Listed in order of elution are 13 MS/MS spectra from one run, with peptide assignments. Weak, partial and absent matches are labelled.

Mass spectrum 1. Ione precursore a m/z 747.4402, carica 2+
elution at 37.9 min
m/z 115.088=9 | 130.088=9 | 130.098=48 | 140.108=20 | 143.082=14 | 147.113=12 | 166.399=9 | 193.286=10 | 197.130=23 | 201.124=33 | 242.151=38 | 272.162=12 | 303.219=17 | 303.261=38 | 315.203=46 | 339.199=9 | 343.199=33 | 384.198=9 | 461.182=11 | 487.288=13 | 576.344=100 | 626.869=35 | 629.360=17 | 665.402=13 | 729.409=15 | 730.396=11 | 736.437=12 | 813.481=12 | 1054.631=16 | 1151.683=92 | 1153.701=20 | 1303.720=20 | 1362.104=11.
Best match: AAVTPGK(prop)K(prop)AAATPAK [90%]
Backbone bonds with an ion: 9 of 14
Annotated peaks: 147.113 = y1 +K | 315.203 = y3 +PA | 487.288 = y5 +AT | 629.360 = y7 +AA | 813.481 = y8 +K(prop) | 1054.631 = y10 +GK(prop) | 1151.683 = y11 +P | 576.344 = y11²⁺ | 626.869 = y12²⁺ +T | 143.082 = b2 +AA | 242.151 = b3 +V | 343.199 = b4 +T | 130.088 = y1-NH3 | 201.124 = y2-NH3 | 115.088 = a2 | 272.162 = internal AVT | 665.402 = internal PGK(prop)K(prop)AA

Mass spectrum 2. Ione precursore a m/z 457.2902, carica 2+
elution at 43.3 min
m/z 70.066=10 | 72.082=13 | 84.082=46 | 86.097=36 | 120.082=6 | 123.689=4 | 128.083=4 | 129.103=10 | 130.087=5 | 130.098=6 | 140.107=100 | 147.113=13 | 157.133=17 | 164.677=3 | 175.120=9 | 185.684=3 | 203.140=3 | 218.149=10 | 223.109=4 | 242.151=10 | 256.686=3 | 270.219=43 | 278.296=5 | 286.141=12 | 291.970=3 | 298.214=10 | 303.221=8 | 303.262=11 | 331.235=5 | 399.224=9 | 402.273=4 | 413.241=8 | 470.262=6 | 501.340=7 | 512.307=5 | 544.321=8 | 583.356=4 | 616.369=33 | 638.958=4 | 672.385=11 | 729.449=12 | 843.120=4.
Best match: K(prop)LDVAK(prop)K [85%]
Backbone bonds with an ion: 6 of 6
Annotated peaks: 147.113 = y1 +K | 331.235 = y2 +K(prop) | 402.273 = y3 +A | 501.340 = y4 +V | 616.369 = y5 +D | 729.449 = y6 +L | 298.214 = b2 +K(prop)L | 413.241 = b3 +D | 512.307 = b4 +V | 129.103 = y1-H2O | 130.087 = y1-NH3 | 157.133 = a1 | 270.219 = a2 | 286.141 = internal DVA | 399.224 = internal LDVA | 470.262 = internal DVAK(prop) | 72.082 = imm. V | 84.082 = imm. K-NH3 | 86.097 = imm. L/I

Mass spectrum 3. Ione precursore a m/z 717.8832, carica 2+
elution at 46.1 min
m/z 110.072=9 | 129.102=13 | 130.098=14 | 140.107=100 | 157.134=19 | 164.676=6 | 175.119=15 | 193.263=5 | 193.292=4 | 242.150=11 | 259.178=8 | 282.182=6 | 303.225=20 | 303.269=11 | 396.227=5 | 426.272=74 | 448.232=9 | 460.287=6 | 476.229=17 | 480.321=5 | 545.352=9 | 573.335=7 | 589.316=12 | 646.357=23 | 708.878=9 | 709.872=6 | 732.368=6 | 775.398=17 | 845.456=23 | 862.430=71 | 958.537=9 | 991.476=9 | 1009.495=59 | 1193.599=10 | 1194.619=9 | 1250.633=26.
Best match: K(prop)GK(prop)FSEGEATLR [75%]; alternatively (prop)-KGK(prop)FSEGEATLR [15%]
Too few site-determining ions to place the modification firmly.
Annotated peaks for the first candidate: 175.119 = y1 +R | 460.287 = y4 +ATL | 646.357 = y6 +GE | 775.398 = y7 +E | 862.430 = y8 +S | 1009.495 = y9 +F | 1193.599 = y10 +K(prop) | 1250.633 = y11 +G | 242.150 = b2 +K(prop)G | 426.272 = b3 +K(prop) | 573.335 = b4 +F | 991.476 = y9-H2O | 157.134 = a1 | 708.878 = precursor-H2O²⁺

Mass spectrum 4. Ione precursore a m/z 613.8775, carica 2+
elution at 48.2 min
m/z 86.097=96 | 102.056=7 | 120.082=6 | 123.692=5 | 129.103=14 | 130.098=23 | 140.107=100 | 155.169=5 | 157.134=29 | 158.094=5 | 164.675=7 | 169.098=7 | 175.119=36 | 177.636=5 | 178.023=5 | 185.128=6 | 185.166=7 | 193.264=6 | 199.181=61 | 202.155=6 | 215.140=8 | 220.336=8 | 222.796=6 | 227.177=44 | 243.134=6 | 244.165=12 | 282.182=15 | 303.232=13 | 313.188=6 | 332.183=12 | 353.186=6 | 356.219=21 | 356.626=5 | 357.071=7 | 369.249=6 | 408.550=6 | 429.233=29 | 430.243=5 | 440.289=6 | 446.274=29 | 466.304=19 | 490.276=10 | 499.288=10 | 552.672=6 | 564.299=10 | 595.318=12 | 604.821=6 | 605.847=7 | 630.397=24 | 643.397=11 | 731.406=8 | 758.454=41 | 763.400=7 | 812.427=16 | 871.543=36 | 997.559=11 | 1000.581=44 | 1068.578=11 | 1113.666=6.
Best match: LLELQK(prop)SK(prop)R [90%]
Backbone bonds with an ion: 7 of 8
Annotated peaks: 175.119 = y1 +R | 446.274 = y3 +SK(prop) | 630.397 = y4 +K(prop) | 758.454 = y5 +Q | 871.543 = y6 +L | 1000.581 = y7 +E | 1113.666 = y8 +L | 227.177 = b2 +LL | 356.219 = b3 +E | 158.094 = y1-NH3 | 199.181 = a2 | 215.140 = internal LE-CO | 243.134 = internal LE | 313.188 = internal QK(prop) | 86.097 = imm. L/I | 102.056 = imm. E

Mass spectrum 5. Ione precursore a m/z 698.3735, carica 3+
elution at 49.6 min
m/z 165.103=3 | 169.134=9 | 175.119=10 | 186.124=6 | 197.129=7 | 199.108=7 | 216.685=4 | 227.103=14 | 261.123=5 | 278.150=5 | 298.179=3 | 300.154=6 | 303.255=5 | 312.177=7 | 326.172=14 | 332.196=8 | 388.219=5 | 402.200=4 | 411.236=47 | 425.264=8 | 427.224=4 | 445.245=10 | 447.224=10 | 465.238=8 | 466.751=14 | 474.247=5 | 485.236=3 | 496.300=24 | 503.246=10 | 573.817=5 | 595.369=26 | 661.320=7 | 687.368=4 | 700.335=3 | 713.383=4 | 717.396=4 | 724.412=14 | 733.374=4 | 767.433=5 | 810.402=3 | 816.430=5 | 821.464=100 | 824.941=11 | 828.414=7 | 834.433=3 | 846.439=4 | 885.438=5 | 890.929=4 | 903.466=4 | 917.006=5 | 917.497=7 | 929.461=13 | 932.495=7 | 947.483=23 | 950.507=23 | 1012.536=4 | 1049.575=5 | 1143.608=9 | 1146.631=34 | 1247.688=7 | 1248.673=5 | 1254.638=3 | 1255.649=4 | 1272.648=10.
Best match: Q(deam)EALVARYEALKEPM(ox)VAR via the M+2 peak [15%]; alternatively QEALVARYEALKEPM(ox)VAR via the M+3 peak [10%]
A deamidated peptide is hard to tell from a heavier isotope of the unmodified one.
Annotated peaks for the first candidate: 175.119 = y1 +R | 846.439 = y7 | 824.941 = y14²⁺ | 917.006 = y16²⁺ +AL | 932.495 = b8 | 466.751 = b8²⁺ | 687.368 = b12²⁺ | 474.247 = y4-H2O | 700.335 = y6-H2O | 816.430 = y14-NH3²⁺

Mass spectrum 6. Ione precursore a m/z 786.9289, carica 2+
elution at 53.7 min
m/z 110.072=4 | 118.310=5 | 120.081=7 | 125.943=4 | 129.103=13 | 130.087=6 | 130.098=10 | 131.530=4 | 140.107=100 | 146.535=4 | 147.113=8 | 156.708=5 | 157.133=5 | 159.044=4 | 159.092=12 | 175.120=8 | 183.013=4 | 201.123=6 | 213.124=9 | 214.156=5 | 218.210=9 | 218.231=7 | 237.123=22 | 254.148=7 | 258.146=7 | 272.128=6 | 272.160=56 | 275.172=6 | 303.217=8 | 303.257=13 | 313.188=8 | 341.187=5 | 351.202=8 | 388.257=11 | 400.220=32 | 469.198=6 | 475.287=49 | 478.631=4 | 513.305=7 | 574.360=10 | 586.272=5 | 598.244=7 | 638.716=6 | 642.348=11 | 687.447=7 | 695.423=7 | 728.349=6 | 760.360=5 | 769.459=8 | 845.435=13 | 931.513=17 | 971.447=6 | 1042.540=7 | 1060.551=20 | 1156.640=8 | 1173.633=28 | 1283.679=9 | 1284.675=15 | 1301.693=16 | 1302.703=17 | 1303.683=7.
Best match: SK(prop)QLEDELVSLQK [90%]
Backbone bonds with an ion: 10 of 12
Annotated peaks: 147.113 = y1 +K | 275.172 = y2 +Q | 388.257 = y3 +L | 475.287 = y4 +S | 574.360 = y5 +V | 687.447 = y6 +L | 931.513 = y8 +DE | 1060.551 = y9 +E | 1173.633 = y10 +L | 1301.693 = y11 +Q | 272.160 = b2 +SK(prop) | 400.220 = b3 +Q | 513.305 = b4 +L | 642.348 = b5 +E | 129.103 = y1-H2O | 130.087 = y1-NH3 | 258.146 = y2-NH3 | 1042.540 = y9-H2O | 1283.679 = y11-H2O | 1284.675 = y11-NH3 | 254.148 = b2-H2O | 201.123 = internal SL | 313.188 = internal K(prop)Q | 1302.703 = y11 iso1

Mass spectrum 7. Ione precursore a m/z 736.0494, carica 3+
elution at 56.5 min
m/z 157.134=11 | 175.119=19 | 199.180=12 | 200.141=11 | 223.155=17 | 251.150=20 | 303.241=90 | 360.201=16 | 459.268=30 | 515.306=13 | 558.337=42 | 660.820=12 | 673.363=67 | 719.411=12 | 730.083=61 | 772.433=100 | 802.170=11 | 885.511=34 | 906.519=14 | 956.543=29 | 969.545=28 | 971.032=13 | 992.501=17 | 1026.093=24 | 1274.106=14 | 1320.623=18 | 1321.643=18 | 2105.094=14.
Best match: KAMK(prop)GFGTDEQAIVDVVANR via the M+1 peak [75%]
Annotated peaks: 175.119 = y1 +R | 360.201 = y3 +AN | 459.268 = y4 +V | 558.337 = y5 +V | 673.363 = y6 +D | 772.433 = y7 +V | 885.511 = y8 +I | 956.543 = y9 +A | 200.141 = b2 +KA | 515.306 = b4 +MK(prop) | 992.501 = b9 | 1320.623 = b12 +EQA | 660.820 = b12²⁺

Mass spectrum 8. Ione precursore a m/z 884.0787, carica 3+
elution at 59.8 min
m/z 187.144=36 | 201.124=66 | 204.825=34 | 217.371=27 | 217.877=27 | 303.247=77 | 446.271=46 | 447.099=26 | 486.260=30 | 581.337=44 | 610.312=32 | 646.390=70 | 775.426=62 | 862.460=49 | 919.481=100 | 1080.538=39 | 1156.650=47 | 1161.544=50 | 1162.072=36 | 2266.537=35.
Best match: SIVEGIIEEEEEDEEGSESISK(prop)R via the M+1 peak [40%]
Annotated peaks: 446.271 = y3 +SK(prop)R | 646.390 = y5 +SI | 775.426 = y6 +E | 862.460 = y7 +S | 919.481 = y8 +G | 201.124 = b2 +SI | 486.260 = b5 +VEG | 581.337 = b6-H2O

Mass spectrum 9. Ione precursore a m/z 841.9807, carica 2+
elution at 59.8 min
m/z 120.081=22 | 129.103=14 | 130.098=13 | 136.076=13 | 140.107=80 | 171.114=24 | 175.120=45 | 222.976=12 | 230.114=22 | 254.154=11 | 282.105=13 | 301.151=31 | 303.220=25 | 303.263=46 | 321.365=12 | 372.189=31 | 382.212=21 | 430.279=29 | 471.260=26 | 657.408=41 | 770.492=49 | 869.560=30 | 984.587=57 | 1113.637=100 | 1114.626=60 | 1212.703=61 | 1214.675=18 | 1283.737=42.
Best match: VATQAVEDVLNIAK(prop)R [90%]
Backbone bonds with an ion: 10 of 14
Annotated peaks: 175.120 = y1 +R | 430.279 = y3 +AK(prop) | 657.408 = y5 +NI | 770.492 = y6 +L | 869.560 = y7 +V | 984.587 = y8 +D | 1113.637 = y9 +E | 1212.703 = y10 +V | 1283.737 = y11 +A | 171.114 = b2 +VA | 471.260 = b5 +TQA | 254.154 = b3-H2O | 382.212 = b4-H2O | 230.114 = internal TQ | 301.151 = internal ATQ | 372.189 = internal ATQA

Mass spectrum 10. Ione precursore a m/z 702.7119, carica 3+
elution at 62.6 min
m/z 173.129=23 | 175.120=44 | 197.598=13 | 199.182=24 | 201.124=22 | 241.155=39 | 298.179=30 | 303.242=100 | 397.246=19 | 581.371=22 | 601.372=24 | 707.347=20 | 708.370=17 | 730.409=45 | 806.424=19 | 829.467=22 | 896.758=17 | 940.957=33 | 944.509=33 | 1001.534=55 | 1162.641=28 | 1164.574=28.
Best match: SLGETQLVLYGDVEELK(prop)R via the M+1 peak [40%]
Annotated peaks: 175.120 = y1 +R | 601.372 = y4 +ELK(prop) | 730.409 = y5 +E | 829.467 = y6 +V | 944.509 = y7 +D | 1001.534 = y8 +G | 1164.574 = y9 +Y | 201.124 = b2 +SL | 173.129 = a2

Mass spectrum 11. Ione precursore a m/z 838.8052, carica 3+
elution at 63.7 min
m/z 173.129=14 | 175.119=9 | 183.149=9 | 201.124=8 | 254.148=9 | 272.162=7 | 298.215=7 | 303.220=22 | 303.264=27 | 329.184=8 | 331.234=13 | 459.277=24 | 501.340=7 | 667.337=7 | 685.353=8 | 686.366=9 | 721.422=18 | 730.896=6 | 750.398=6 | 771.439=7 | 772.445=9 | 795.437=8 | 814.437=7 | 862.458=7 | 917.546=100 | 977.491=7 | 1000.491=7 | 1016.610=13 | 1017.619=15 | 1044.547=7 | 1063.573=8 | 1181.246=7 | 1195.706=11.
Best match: SIQADGLVWGSSK(prop)LVPVGYGIK(prop)K [35%]
Annotated peaks: 331.234 = y2 +K(prop)K | 501.340 = y4 +GI | 721.422 = y6 +GY | 917.546 = y8 +PV | 459.277 = y8²⁺ | 1016.610 = y9 +V | 201.124 = b2 +SI | 329.184 = b3 +Q | 685.353 = b7 | 667.337 = b7-H2O | 173.129 = a2 | 254.148 = internal PVG | 272.162 = internal SK(prop) | 298.215 = internal K(prop)L | 1017.619 = y9 iso1

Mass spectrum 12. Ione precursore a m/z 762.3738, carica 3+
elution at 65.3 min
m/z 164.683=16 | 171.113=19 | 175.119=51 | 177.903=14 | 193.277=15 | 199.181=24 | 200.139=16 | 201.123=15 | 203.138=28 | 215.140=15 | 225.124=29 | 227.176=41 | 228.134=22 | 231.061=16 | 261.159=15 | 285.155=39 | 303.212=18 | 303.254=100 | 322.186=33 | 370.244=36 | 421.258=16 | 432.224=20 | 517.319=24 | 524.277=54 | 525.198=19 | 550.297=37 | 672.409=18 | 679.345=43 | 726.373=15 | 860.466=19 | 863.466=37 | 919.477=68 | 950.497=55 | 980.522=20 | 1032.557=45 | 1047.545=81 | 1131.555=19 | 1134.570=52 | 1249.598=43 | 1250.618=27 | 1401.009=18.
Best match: GIGGIFFDDLDSPSK(prop)EEVFR via the M+1 peak [90%]
Backbone bonds with an ion: 13 of 19
Annotated peaks: 175.119 = y1 +R | 322.186 = y2 +F | 421.258 = y3 +V | 550.297 = y4 +E | 679.345 = y5 +E | 863.466 = y6 +K(prop) | 950.497 = y7 +S | 1047.545 = y8 +P | 524.277 = y8²⁺ | 1134.570 = y9 +S | 1249.598 = y10 +D | 171.113 = b2 +GI | 228.134 = b3 +G | 285.155 = b4 +G | 200.139 = a3 | 231.061 = internal DD | 261.159 = internal IF | 525.198 = internal FFDD

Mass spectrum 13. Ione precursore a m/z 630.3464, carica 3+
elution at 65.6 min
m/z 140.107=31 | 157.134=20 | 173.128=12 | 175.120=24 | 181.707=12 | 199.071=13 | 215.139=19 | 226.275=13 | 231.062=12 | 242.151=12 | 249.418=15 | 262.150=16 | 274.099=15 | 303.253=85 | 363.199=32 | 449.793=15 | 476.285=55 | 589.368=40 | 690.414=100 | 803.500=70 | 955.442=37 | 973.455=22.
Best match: (prop)-KGLGTDEESILTLLTSR [70%]; alternatively K(prop)GLGTDEESILTLLTSR [20%]
Too few site-determining ions to place the modification firmly.
Annotated peaks for the first candidate: 175.120 = y1 +R | 262.150 = y2 +S | 363.199 = y3 +T | 476.285 = y4 +L | 589.368 = y5 +L | 690.414 = y6 +T | 803.500 = y7 +L | 242.151 = b2 +(prop)-KG | 973.455 = b9 | 449.793 = y8-H2O²⁺ | 955.442 = b9-H2O | 157.134 = a1 | 215.139 = internal LT

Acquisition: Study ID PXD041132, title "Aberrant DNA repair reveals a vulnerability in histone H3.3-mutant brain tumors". Sample species: Homo sapiens. Recorded for this sample: run type: blank. Cleavage enzyme: trypsin. Mass spectrometer: Q Exactive HF. Fragmentation method: HCD.